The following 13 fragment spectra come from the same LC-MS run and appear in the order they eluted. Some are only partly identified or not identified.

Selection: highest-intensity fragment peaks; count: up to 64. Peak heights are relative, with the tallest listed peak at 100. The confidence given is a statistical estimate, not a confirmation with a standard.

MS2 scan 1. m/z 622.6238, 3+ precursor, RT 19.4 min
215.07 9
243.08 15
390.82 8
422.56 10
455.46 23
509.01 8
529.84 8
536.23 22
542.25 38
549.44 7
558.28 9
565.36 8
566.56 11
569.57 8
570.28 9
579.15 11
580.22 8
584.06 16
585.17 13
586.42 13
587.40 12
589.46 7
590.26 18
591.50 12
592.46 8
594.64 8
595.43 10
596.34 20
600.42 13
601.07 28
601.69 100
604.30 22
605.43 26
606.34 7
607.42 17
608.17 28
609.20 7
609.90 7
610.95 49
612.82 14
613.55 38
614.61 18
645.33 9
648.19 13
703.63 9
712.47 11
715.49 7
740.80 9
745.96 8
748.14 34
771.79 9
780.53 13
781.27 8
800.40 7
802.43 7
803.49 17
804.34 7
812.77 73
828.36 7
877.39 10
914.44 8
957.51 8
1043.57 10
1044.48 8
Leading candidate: LEEAEKAADESE(+57.02)RGM(+15.99)K
Certainty: 60%
Alternatives: LEEAEKAADESERGM(+15.99)K(+57.02) [10%]
Same sequence; the site is what is uncertain.
Peak identities under the best match:
215.07  a(2)
243.08  b(2)
390.82  y(6)^2+
455.46  y(7)^2+
542.25  y(14)^3+
584.06  y(10)^2+
648.19  y(11)^2+
712.47  y(12)^2+
748.14  y(13)^2+
780.53  y(6)
812.77  y(14)^2+
957.51  b(9)

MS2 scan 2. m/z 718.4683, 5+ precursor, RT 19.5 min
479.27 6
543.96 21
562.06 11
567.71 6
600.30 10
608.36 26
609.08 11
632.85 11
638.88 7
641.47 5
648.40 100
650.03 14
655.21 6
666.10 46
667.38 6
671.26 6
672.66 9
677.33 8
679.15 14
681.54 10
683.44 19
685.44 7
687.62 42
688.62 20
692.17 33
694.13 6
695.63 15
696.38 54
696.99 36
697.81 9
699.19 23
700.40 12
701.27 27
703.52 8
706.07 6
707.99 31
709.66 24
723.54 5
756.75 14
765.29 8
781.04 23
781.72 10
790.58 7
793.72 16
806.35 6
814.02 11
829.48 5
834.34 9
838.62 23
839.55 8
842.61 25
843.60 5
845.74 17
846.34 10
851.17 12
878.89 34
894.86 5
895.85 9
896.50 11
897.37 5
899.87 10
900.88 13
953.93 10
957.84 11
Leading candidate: HGRQGYEEEEDDDDDDGDDDS(+79.97)TEHVHQAHR
Certainty: 70%
Alternatives: HGRQGYEEEEDDDDDDGDDDST(+79.97)EHVHQAHR [15%]
Same sequence; the site is what is uncertain.
From protein: Histidine-rich calcium-binding protein (Hrc, Q9WVE4)
Peak identities under the best match:
479.27  b(4)
543.96  b(9)^2+
608.36  b(10)^2+
641.47  y(10)^2+
648.40  y(5)
666.10  b(11)^2+
781.04  b(13)^2+
895.85  b(15)^2+
899.87  y(15)^2+

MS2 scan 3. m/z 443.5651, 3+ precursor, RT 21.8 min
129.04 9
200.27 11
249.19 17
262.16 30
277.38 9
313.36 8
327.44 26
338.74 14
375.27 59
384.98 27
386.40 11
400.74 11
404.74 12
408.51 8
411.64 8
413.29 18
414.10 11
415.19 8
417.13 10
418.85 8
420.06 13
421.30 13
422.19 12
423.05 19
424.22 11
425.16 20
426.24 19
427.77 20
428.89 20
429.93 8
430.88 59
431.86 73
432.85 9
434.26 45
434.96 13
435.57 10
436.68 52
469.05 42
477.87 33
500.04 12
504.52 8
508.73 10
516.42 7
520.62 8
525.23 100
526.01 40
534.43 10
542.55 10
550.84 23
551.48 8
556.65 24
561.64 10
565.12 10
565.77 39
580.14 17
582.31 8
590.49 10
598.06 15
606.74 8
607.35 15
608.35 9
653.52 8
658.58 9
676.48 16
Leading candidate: AKLQ(-17.03)TENGELSR
Certainty: 45%
Alternatives: AKLQTEN(-17.03)GELSR [25%]
Same sequence; the site is what is uncertain.
Peak identities under the best match:
200.27  b(2)
262.16  y(2)
313.36  b(3)
375.27  y(3)
384.98  b(7)^2+
413.29  b(8)^2+
477.87  b(9)^2+
504.52  y(4)
508.73  y(9)^2+
525.23  b(5)
534.43  b(10)^2+
565.77  y(10)^2+

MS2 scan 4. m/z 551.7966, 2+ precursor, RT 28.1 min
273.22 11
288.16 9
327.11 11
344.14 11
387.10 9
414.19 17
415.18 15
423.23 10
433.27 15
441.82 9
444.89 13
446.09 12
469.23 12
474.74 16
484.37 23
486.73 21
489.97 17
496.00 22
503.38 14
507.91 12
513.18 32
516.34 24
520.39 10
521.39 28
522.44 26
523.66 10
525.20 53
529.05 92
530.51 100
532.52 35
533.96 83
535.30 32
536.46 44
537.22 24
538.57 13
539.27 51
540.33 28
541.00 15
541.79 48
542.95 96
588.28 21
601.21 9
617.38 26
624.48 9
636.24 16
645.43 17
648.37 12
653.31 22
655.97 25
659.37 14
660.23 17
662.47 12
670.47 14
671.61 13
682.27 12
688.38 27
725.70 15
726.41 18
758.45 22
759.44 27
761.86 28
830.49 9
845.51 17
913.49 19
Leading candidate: SNAAAAALDKK(+43.01)
Certainty: 60%
Alternatives: SNAAAAALDK(+43.01)K [30%]
Same sequence; the site is what is uncertain.
Peak identities under the best match:
273.22  b(3)
327.11  b(4)-NH3
344.14  b(4)
433.27  y(3)
469.23  b(6)-NH3
539.27  b(7)-H2O
542.95  p-H2O^2+
617.38  y(5)
653.31  b(8)-NH3
670.47  b(8) or y(6)-H2O
688.38  y(6)
759.44  y(7)
830.49  y(8)
913.49  b(10)

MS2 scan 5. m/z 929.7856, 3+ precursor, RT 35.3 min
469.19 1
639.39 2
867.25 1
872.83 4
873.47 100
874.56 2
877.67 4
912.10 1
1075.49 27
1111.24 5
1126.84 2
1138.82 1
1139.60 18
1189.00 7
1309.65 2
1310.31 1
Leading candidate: GIP(+15.99)GAVGAP(+15.99)GPAGASGDRGEAGAAGPSGP(+15.99)AGPR
Certainty: 10%
Alternatives: GIP(+15.99)GAVGAP(+15.99)GPAGASGDRGEAGAAGPSGPAGP(+15.99)R [10%]; GIP(+15.99)GAVGAP(+15.99)GPAGASGDRGEAGAAGP(+15.99)SGPAGPR [10%]; GIP(+15.99)GAVGAP(+15.99)GP(+15.99)AGASGDRGEAGAAGPSGPAGPR [5%]
Same sequence; the site is what is uncertain.
Peak identities under the best match:
873.47  y(31)^3+
877.67  y(20)^2+
1075.49  y(25)^2+
1189.00  y(28)^2+

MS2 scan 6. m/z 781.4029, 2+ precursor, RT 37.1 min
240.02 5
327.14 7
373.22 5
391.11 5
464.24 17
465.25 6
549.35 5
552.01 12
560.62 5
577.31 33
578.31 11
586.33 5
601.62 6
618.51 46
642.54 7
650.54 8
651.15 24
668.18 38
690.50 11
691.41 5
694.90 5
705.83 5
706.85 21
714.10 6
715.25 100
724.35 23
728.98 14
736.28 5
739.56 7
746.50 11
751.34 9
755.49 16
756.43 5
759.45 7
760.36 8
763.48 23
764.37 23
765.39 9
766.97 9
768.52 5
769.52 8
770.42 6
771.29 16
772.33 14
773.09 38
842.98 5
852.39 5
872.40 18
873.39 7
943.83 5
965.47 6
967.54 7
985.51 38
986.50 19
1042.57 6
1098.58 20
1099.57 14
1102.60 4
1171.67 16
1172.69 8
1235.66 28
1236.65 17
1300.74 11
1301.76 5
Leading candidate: NLVHIITH(+57.02)GEEKD
Certainty: 70%
Peak identities:
327.14  b(3)
373.22  y(3)-H2O
391.11  y(3)
464.24  b(4)
465.25  b(4) isotope
549.35  a(5)
577.31  y(5)
578.31  y(5) isotope
586.33  b(10)^2+
618.51  y(10)^2+
651.15  b(11)^2+
668.18  y(11)^2+
690.50  b(6)
691.41  b(6) isotope
724.35  y(12)^2+
763.48  a(7)
771.29  y(6)
872.40  y(7)
873.39  y(7) isotope
985.51  y(8)
986.50  y(8) isotope
1042.57  b(9)
1098.58  y(9)
1099.57  y(9) isotope
1171.67  b(10)
1172.69  b(10) isotope
1235.66  y(10)
1236.65  y(10) isotope
1300.74  b(11)
1301.76  b(11) isotope

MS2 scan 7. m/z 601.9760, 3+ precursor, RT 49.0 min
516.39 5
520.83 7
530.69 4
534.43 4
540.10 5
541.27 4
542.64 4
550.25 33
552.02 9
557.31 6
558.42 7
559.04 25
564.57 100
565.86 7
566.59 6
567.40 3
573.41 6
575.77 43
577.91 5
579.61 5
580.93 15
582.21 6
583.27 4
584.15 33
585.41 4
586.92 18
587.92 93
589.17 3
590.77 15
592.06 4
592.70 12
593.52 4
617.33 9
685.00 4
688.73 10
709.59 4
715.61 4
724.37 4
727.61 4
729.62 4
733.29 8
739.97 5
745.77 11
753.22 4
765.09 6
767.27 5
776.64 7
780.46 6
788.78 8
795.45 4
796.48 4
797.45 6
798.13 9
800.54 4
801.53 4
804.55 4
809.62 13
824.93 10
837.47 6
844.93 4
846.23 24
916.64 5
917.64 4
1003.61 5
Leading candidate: IPEGEK(+43.01)VDFDDIQKK
Certainty: 35%
Alternatives: IPEGEKVDFDDIQKK(+43.01) [20%]; IPEGEKVDFDDIQK(+43.01)K [20%]
Same sequence; the site is what is uncertain.
Peak identities under the best match:
516.39  y(4)
564.57  y(14)^3+
846.23  y(14)^2+

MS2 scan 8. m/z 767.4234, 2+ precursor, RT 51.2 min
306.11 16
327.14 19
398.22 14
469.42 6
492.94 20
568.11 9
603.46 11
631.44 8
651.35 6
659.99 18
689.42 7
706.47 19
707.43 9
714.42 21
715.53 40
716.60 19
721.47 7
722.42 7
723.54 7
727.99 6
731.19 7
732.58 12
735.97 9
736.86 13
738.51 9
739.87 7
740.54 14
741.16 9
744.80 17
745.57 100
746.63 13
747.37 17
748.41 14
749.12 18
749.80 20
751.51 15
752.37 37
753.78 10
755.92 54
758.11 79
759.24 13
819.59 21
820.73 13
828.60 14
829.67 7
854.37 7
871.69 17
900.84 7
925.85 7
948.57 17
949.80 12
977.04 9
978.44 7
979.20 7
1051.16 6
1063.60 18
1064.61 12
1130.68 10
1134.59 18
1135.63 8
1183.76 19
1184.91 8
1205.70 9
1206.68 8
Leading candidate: (+57.02)-YLSERIPTLQTR
Certainty: 35%
Peak identities:
306.11  a(2)
492.94  y(8)^2+
689.42  b(5)-NH3
706.47  b(5)
707.43  b(5) isotope
715.53  y(6)
716.60  y(6) isotope
758.11  p-H2O^2+
819.59  b(6)
820.73  b(6) isotope
828.60  y(7)
829.67  y(7) isotope
1130.68  b(9)
1183.76  y(10)-NH3
1184.91  y(10)-NH3 isotope

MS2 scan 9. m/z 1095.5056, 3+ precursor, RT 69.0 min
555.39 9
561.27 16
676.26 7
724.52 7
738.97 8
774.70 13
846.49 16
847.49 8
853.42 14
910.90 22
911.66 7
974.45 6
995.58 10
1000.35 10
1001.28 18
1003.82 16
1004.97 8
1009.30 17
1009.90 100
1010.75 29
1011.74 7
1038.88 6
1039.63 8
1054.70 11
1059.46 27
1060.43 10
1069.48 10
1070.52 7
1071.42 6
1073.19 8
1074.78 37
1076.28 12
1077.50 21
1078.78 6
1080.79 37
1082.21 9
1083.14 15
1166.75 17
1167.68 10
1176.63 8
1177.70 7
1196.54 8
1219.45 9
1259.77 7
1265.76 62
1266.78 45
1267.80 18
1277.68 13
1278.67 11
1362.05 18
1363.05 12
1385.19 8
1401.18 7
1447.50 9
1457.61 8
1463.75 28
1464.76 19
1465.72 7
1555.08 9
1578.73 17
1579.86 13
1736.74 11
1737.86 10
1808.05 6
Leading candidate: unidentified

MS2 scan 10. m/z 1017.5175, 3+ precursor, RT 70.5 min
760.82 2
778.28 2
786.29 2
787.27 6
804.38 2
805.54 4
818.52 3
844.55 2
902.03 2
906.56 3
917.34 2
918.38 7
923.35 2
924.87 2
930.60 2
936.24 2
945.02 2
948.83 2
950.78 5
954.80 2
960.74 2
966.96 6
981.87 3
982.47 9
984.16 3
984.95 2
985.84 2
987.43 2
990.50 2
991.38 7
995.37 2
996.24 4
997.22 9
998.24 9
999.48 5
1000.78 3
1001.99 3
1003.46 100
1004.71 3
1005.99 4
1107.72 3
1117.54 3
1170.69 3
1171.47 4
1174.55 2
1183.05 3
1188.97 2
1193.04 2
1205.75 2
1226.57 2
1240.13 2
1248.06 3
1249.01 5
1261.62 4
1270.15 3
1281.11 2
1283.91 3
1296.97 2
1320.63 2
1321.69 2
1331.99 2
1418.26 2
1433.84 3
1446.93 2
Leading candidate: ALQEAHQQALDDLQAEEDKVNTLTK(+43.01)AK
Certainty: 30%
Peak identities:
778.28  b(7)
818.52  y(7)
906.56  b(8)
1003.46  b(18)^2+
1320.63  b(12)

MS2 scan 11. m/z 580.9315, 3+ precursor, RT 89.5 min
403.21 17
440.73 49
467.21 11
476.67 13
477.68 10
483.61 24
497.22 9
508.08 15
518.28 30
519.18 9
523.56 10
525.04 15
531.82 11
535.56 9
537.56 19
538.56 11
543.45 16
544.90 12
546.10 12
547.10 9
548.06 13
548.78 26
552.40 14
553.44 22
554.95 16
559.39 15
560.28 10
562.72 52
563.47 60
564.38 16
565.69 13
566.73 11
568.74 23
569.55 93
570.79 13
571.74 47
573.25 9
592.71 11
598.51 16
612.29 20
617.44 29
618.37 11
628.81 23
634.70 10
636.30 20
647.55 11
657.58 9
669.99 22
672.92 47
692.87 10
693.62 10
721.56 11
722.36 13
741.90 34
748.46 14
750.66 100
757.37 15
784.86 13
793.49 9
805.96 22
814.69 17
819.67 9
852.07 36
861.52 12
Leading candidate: LQNEIEDLMVDVER plus a calcium ion in place of two protons (+37.947 Da), site not determined
Certainty: 90%
Peak identities:
403.21  y(3)
440.73  b(7)^2+
518.28  y(4)
519.18  y(4) isotope
562.72  b(9)^2+
598.51  b(5)
612.29  b(10)^2+
617.44  y(5)
618.37  y(5) isotope
628.81  y(10)^2+
669.99  b(11)^2+
693.62  y(11)^2+
748.46  y(6)
750.66  y(12)^2+
814.69  y(13)^2+
861.52  y(7)

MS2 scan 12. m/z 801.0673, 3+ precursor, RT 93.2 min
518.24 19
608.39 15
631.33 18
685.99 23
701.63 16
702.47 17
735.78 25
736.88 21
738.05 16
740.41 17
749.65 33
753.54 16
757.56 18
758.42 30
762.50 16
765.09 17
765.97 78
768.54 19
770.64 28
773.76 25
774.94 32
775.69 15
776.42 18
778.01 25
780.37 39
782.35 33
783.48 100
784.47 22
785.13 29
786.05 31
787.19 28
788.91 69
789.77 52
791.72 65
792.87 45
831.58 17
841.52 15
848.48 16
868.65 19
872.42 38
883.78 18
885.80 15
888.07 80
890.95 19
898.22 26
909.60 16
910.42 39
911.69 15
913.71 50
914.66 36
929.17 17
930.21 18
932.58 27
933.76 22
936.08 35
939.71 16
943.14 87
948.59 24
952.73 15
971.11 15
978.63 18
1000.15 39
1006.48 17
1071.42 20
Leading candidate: (+57.02)-ENKNLQQEISDLTEQIAEGGK
Certainty: 25%
Alternatives: ENK(+57.02)NLQQEISDLTEQIAEGGK [5%]
Same sequence; the site is what is uncertain.
Peak identities under the best match:
702.47  y(7)
786.05  b(13)^2+
831.58  y(8)
930.21  y(17)^2+
932.58  y(9)
971.11  b(16)^2+
1006.48  b(17)^2+

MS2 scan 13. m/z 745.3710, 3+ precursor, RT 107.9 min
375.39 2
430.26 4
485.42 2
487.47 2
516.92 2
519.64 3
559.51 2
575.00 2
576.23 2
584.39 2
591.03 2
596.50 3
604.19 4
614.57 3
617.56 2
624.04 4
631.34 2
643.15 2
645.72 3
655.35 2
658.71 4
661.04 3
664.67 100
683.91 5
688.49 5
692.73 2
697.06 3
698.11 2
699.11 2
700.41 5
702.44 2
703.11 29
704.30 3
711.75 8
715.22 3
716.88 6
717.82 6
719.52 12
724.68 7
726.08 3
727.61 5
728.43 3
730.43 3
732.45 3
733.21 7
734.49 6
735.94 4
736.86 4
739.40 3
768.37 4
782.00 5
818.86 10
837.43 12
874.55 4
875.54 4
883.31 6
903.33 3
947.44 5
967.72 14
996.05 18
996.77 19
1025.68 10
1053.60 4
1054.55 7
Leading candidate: GADPEETILNAFKVFD(+57.02)PEGK
Certainty: 10%
Alternatives: GADPEETILNAFK(+57.02)VFDPEGK [10%]; GADPEETILNAFKVFDPE(+57.02)GK [10%]
Same sequence; the site is what is uncertain.
Peak identities under the best match:
430.26  y(4)
664.67  y(17)^3+
700.41  b(7)
703.11  y(18)^3+ or y(12)-NH3^2+
818.86  y(14)^2+
996.05  y(17)^2+

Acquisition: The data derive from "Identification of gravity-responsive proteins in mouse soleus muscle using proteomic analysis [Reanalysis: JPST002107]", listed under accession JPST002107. This one is from Mus musculus. Proteomic study of mouse soleus muscle under altered gravity (spaceflight, hypergravity and hindlimb unloading) to find gravity-responsive proteins linked to muscle and bone loss. Muscles from male C57BL/6J mice were analysed against matched controls, and soluble and insoluble protein fractions appear to have been measured separately. The sample: strain: C57BL/6J; material: soleus muscle; treatment: hindlimb unloading. Proteolysis: trypsin. The instrument was LTQ Orbitrap Elite. Expect fragment mass errors of up to 0.5 m/z.